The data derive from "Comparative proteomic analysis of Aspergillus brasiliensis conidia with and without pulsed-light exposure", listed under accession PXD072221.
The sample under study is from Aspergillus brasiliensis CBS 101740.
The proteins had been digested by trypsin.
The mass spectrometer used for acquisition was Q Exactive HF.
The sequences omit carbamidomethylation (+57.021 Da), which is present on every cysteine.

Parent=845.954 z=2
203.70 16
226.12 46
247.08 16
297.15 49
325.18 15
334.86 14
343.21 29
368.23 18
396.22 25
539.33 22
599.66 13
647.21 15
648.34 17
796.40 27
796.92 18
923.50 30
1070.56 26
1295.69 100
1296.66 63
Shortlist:
* VPGAAPQFGQAQPVPAR | very likely, 90%
Mods: none
Monoisotopic mass: 1689.8951 Da
Protein: Uncharacterized protein (ASPBRDRAFT_256920, A0A1L9V2R8)
Species: Aspergillus brasiliensis
Order not fixed by the main ion series: P2-A4, P6-Q7, G9-Q12, P13-V14, P15-R17
Fragment ions: internal PQ 226.12 | internal APQ 297.15 | b4 325.18 | y3 343.21 | a5 368.23 | b5 396.22 | y5 539.33 | y12 2+ 648.34 | y16 2+ 796.40 | y9 923.50 | y10 1070.56 | y12 1295.69